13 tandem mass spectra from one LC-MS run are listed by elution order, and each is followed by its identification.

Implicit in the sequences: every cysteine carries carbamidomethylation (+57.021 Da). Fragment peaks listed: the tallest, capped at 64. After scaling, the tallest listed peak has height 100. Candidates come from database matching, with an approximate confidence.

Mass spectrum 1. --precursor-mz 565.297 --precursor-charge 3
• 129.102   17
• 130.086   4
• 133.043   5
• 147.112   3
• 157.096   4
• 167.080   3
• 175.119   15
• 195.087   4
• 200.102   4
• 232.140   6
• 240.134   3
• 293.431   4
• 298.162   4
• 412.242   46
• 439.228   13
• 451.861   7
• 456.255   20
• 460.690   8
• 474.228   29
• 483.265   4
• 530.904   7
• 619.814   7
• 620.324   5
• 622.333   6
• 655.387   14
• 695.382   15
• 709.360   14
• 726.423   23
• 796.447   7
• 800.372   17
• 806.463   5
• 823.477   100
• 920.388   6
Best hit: KQAQPSCAPASRPPAK
Match probability: 0.90
Explained peaks:
147.112  y1
655.387  y6
726.423  y7
823.477  y8
412.242  y8(2+)
619.814  y12(2+)
456.255  b4
800.372  b7
129.102  y1-18
130.086  y1-17
240.134  b2-17
439.228  b4-17
622.333  b6-18
200.102  internal QA
133.043  imm C(cam)

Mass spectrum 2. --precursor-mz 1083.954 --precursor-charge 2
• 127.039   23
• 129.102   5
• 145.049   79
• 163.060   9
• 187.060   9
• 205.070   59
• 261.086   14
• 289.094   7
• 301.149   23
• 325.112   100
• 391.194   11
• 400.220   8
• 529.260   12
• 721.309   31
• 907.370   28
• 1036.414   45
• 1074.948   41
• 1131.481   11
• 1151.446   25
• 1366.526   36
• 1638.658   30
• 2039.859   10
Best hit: KGDVEGSQSQDEGEGSGESER
Match probability: 0.90
Explained peaks:
391.194  y3
721.309  y7
907.370  y9
1036.414  y10
1151.446  y11
1366.526  y13
1638.658  y16
301.149  b3
400.220  b4
529.260  b5
1131.481  b11
1074.948  precursor-18(2+)

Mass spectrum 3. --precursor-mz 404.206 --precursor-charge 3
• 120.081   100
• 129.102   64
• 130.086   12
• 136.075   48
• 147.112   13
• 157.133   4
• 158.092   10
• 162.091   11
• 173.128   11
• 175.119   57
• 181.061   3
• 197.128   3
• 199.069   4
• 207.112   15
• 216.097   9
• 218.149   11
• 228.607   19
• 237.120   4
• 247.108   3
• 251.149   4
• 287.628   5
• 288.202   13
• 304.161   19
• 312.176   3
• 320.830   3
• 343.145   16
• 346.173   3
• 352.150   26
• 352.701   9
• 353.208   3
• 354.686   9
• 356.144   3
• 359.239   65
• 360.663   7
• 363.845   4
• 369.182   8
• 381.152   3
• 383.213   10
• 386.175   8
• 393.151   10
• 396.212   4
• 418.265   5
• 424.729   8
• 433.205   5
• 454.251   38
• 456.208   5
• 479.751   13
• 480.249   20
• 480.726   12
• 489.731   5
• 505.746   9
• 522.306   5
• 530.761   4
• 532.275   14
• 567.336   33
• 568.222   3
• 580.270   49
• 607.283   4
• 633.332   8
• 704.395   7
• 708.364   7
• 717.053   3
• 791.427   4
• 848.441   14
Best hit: FSQGSHLAAHR
Match probability: 0.99
Explained peaks:
175.119  y1
312.176  y2
383.213  y3
454.251  y4
567.336  y5
704.395  y6
352.701  y6(2+)
791.427  y7
396.212  y7(2+)
848.441  y8
424.729  y8(2+)
532.275  y10(2+)
158.092  y1-17
479.751  y9-18(2+)
480.249  y9-17(2+)
207.112  a2
120.081  imm F

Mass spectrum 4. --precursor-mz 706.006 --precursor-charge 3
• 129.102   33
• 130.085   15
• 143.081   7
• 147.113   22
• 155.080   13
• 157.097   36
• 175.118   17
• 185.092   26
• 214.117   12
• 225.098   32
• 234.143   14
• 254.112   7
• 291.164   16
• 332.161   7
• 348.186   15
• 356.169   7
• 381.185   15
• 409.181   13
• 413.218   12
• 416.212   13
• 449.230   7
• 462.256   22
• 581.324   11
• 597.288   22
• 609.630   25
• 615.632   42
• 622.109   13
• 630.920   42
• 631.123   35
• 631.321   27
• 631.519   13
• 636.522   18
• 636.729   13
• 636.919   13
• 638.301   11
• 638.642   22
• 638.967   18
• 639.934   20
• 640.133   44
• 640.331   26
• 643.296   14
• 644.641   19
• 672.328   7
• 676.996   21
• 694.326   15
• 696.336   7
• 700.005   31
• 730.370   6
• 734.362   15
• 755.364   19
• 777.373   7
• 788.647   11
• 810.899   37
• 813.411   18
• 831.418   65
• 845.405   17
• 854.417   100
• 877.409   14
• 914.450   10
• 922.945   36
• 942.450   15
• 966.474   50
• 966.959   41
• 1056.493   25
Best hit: SPSHSSSNRPFTPPTSTGGSK
Match probability: 0.99
Explained peaks:
147.113  y1
234.143  y2
291.164  y3
348.186  y4
449.230  y5
734.362  y8
831.418  y9
416.212  y9(2+)
810.899  y16(2+)
854.417  y17(2+)
922.945  y18(2+)
615.632  y18(3+)
644.641  y19(3+)
676.996  y20(3+)
185.092  b2
409.181  b4
643.296  b12(2+)
129.102  y1-18
130.085  y1-17
813.411  y9-18
914.450  y10-18
845.405  y17-18(2+)
254.112  b3-18
157.097  a2
381.185  a4
700.005  precursor-18(3+)
225.098  internal SH

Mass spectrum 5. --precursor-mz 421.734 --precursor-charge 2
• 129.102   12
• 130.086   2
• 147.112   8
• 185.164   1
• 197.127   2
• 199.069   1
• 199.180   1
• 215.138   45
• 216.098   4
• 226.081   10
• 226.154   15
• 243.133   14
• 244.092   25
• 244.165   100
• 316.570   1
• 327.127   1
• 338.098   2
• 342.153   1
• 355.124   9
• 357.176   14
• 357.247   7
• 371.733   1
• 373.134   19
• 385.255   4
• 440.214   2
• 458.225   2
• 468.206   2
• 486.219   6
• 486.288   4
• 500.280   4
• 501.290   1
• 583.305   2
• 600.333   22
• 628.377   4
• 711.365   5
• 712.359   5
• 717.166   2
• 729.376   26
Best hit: LENEIPK
Match probability: 0.99
Explained peaks:
147.112  y1
244.165  y2
357.247  y3
486.288  y4
600.333  y5
729.376  y6
243.133  b2
357.176  b3
486.219  b4
129.102  y1-18
130.086  y1-17
226.154  y2-18
583.305  y5-17
711.365  y6-18
468.206  b4-18
215.138  a2
458.225  a4
216.098  internal EN-28
226.081  internal EN-18
244.092  internal EN
355.124  internal ENE-18
373.134  internal ENE

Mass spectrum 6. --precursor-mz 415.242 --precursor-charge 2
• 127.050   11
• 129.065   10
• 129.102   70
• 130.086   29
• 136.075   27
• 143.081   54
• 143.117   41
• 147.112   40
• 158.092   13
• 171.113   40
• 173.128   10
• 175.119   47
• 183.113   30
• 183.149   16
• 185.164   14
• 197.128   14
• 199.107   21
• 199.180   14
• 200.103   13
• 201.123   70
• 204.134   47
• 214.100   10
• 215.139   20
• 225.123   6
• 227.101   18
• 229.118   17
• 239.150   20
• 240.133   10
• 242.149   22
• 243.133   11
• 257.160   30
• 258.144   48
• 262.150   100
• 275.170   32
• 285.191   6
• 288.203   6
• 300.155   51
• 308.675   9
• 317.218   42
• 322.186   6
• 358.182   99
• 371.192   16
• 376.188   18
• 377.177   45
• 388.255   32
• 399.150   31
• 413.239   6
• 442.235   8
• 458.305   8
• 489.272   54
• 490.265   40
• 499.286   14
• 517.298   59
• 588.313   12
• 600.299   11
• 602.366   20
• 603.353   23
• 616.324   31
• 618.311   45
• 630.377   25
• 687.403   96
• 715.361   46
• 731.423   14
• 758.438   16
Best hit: AAGIEIQK
Match probability: 0.99
Explained peaks:
147.112  y1
275.170  y2
388.255  y3
517.298  y4
630.377  y5
687.403  y6
758.438  y7
143.081  b2
200.103  b3
129.102  y1-18
130.086  y1-17
257.160  y2-18
258.144  y2-17
499.286  y4-18
242.149  internal AGI
300.155  internal GIE
371.192  internal EIQ
413.239  internal GIEI

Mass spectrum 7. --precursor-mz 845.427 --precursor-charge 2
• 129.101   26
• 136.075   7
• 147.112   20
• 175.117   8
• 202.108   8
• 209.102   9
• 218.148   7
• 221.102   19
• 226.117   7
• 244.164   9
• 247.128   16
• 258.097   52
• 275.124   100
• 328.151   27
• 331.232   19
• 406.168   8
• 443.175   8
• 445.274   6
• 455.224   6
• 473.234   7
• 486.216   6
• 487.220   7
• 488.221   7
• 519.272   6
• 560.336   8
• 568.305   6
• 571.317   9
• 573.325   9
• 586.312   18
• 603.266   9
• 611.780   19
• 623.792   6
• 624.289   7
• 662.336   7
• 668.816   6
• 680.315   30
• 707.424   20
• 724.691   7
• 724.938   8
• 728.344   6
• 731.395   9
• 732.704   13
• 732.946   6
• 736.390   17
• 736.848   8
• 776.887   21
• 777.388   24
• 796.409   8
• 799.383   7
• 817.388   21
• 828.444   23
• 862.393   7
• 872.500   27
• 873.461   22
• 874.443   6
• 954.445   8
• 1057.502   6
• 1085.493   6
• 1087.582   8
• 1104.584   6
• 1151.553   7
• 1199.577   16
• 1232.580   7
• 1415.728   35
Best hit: HHAQETLHYQNLAK
Match probability: 0.99
Explained peaks:
147.112  y1
218.148  y2
331.232  y3
445.274  y4
573.325  y5
736.390  y6
873.461  y7
1087.582  y9
1415.728  y12
776.887  y13(2+)
275.124  b2
603.266  b5
817.388  b7
954.445  b8
680.315  b11(2+)
736.848  b12(2+)
129.101  y1-18
1199.577  y10-17
328.151  b3-18
799.383  b7-18
728.344  b12-17(2+)
247.128  a2
209.102  internal HA
406.168  internal YQN
136.075  imm Y
777.388  y13(2+) isotope

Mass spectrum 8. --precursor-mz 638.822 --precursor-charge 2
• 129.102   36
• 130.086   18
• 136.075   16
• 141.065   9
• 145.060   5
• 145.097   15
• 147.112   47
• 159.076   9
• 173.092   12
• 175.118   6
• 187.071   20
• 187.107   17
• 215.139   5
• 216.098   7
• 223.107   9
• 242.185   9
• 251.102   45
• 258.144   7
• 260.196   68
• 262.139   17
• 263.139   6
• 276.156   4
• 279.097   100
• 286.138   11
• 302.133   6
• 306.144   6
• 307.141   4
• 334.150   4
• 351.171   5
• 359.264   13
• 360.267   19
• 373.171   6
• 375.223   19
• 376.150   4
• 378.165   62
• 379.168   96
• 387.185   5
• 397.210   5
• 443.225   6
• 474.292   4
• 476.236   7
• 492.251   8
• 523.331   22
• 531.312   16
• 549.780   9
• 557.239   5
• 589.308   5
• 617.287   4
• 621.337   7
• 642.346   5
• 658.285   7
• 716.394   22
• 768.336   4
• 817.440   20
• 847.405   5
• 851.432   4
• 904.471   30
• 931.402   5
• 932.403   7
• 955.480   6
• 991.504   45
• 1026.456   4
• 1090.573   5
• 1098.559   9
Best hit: ADVSSTGQGVIDK
Match probability: 0.99
Explained peaks:
147.112  y1
262.139  y2
375.223  y3
474.292  y4
531.312  y5
716.394  y7
817.440  y8
904.471  y9
991.504  y10
1090.573  y11
187.071  b2
286.138  b3
373.171  b4
129.102  y1-18
130.086  y1-17
642.346  y6-17
159.076  a2
258.144  a3
302.133  internal DVS

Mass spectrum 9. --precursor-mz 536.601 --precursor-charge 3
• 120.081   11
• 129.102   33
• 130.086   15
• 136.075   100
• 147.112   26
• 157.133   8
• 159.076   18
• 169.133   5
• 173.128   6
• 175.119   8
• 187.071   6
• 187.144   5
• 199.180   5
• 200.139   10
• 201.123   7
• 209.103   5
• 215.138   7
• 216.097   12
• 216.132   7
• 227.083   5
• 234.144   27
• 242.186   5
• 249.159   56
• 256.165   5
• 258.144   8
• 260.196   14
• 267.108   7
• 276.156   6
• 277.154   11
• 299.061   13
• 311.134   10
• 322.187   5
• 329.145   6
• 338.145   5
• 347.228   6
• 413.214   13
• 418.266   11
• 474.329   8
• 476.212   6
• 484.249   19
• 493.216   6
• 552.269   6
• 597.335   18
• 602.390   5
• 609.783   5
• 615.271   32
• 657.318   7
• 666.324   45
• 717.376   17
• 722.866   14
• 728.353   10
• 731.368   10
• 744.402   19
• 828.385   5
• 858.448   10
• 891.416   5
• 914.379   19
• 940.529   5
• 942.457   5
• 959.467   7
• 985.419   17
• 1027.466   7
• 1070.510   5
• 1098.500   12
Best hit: YLLDRDDPSDALSK
Match probability: 0.99
Explained peaks:
147.112  y1
234.144  y2
347.228  y3
418.266  y4
717.376  y7
552.269  y10(2+)
609.783  y11(2+)
666.324  y12(2+)
722.866  y13(2+)
277.154  b2
891.416  b7
129.102  y1-18
130.086  y1-17
216.132  y2-18
201.123  y4-17(2+)
258.144  y5-18(2+)
657.318  y12-18(2+)
249.159  a2
159.076  internal DA-28
187.071  internal DA
136.075  imm Y

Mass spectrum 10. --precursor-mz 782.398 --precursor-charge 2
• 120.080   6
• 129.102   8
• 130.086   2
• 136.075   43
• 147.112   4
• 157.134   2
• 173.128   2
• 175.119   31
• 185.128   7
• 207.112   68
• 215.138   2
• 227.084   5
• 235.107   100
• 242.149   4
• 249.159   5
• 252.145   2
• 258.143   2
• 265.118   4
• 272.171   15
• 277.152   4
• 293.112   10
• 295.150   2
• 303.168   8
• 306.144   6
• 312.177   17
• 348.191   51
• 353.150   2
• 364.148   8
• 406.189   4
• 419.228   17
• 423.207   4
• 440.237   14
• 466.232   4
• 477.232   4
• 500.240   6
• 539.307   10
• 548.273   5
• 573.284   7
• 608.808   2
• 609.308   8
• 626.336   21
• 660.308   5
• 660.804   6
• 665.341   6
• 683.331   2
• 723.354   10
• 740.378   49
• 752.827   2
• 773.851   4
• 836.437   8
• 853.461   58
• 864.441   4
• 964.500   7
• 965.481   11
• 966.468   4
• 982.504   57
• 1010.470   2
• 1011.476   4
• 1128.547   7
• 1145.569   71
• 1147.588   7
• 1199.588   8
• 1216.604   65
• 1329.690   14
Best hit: AYIAYELNSVQHR
Match probability: 0.99
Explained peaks:
175.119  y1
312.177  y2
440.237  y3
539.307  y4
626.336  y5
740.378  y6
853.461  y7
982.504  y8
1145.569  y9
573.284  y9(2+)
1216.604  y10
608.808  y10(2+)
1329.690  y11
665.341  y11(2+)
235.107  b2
348.191  b3
419.228  b4
295.150  y2-17
423.207  y3-17
609.308  y5-17
723.354  y6-17
836.437  y7-17
964.500  y8-18
965.481  y8-17
1128.547  y9-17
1199.588  y10-17
207.112  a2
157.134  internal IA-28
185.128  internal IA
249.159  internal YI-28
265.118  internal YE-28
277.152  internal YI
293.112  internal YE
364.148  internal AYE
477.232  internal IAYE
136.075  imm Y

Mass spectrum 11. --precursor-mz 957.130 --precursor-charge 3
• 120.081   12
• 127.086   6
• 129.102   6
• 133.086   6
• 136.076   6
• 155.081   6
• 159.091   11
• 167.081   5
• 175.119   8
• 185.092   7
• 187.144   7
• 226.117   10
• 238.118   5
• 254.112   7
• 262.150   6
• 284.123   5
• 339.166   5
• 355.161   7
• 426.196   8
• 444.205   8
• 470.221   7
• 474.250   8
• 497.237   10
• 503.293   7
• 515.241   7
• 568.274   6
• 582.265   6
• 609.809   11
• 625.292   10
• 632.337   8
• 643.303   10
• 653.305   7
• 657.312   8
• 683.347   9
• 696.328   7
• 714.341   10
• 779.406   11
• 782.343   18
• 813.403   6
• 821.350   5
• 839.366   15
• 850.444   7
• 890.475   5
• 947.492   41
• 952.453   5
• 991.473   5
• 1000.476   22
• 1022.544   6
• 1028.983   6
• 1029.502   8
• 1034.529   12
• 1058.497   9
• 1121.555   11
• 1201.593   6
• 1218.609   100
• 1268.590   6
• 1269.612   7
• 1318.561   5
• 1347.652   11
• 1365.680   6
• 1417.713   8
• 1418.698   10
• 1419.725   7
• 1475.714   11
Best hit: ETAAAAAGAVGPPGSWGAEPSSPAFEQLSR
Match probability: 0.99
Explained peaks:
175.119  y1
262.150  y2
503.293  y4
632.337  y5
779.406  y6
850.444  y7
947.492  y8
474.250  y8(2+)
1034.529  y9
1218.609  y11
609.809  y11(2+)
1347.652  y12
1418.698  y13
1475.714  y14
1000.476  y19(2+)
1028.983  y20(2+)
444.205  b5
515.241  b6
643.303  b8
714.341  b9
813.403  b10
1121.555  b14
1201.593  y11-17
991.473  y19-18(2+)
284.123  b3-18
355.161  b4-18
426.196  b5-18
497.237  b6-18
568.274  b7-18
625.292  b8-18
696.328  b9-18
127.086  internal GP-28
155.081  internal GP
167.081  internal PS-18
185.092  internal PS
339.166  internal PPGS
582.265  internal PPGSWG
120.081  imm F
159.091  imm W

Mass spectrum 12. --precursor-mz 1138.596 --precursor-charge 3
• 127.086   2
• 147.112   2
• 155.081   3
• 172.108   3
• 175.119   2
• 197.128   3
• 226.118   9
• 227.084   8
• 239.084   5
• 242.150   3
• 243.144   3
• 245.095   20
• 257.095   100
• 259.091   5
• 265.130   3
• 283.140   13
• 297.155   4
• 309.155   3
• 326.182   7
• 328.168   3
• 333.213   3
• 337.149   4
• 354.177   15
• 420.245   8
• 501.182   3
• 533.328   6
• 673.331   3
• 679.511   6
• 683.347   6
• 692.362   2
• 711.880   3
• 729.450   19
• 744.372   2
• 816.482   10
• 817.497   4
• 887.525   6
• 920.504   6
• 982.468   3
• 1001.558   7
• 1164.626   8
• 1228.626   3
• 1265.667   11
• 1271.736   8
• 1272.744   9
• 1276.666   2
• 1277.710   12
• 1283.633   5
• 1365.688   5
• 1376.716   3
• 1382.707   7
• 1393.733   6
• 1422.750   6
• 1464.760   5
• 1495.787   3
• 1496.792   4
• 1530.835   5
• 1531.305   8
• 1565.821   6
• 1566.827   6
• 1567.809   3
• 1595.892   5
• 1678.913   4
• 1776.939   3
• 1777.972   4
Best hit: GPQAPAGYANVATHSTLVLTAQTYNASPVISSVK
Match probability: 0.99
Explained peaks:
147.112  y1
333.213  y3
420.245  y4
533.328  y5
729.450  y7
816.482  y8
887.525  y9
1001.558  y10
1164.626  y11
1265.667  y12
1393.733  y13
1464.760  y14
1565.821  y15
1678.913  y16
1777.972  y17
155.081  b2
283.140  b3
354.177  b4
1376.716  y13-17
265.130  b3-18
337.149  b4-17
127.086  a2
326.182  a4
226.118  internal PAG
297.155  internal PQA
1566.827  y15 isotope

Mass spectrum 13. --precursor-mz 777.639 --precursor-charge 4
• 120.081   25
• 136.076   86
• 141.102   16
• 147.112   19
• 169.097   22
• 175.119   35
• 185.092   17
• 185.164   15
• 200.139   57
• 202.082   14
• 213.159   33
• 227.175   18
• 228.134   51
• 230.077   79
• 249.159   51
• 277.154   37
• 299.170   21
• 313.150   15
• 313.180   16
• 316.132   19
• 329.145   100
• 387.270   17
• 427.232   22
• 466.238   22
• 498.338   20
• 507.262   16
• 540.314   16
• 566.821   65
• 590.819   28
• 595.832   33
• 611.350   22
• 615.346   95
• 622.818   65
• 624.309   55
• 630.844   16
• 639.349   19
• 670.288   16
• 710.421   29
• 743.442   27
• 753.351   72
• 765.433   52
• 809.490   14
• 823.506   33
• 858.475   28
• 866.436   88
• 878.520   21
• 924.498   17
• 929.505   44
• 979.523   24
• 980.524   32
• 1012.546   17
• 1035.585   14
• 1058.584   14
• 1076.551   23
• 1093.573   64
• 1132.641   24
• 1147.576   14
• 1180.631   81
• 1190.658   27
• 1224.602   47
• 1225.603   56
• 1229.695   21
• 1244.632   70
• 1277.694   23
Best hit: NIAQIAVVMGSCTAGGAYVPAM[+15.9949]ADENIIVR
Match probability: 0.99
Explained peaks:
175.119  y1
387.270  y3
743.442  y6
858.475  y7
929.505  y8
1076.551  y9
1147.576  y10
622.818  y11(2+)
228.134  b2
299.170  b3
427.232  b4
540.314  b5
611.350  b6
710.421  b7
809.490  b8
1012.546  y9-64
1180.631  y11-64
590.819  y11-64(2+)
980.524  b10-17
200.139  a2
316.132  internal PAM[+15.9949]
136.076  imm Y
Probable co-eluting peptide: NDVMNLLESAGFSR, 2+, precursor 776.88. Ions: b2 230.077, b3 329.145, y4 466.238, y6 624.309, y7 753.351, y8 866.436, y9 979.523, y11 1224.602

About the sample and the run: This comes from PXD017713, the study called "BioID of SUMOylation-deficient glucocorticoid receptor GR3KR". Species: Homo sapiens. Experimental condition: strain: Flp-In 293 T-REx; material: cells; genotype: BirA*-GR3KR SUMOylation-deficient glucocorticoid receptor (K277,293,703R), tetracycline-inducible; treatment: dexamethasone; time: 6 h; extract: Strep-Tactin biotin pull-down. The peptides come from proteins digested with trypsin. Spectra were acquired by HCD fragmentation; the instrument was LTQ Orbitrap Elite.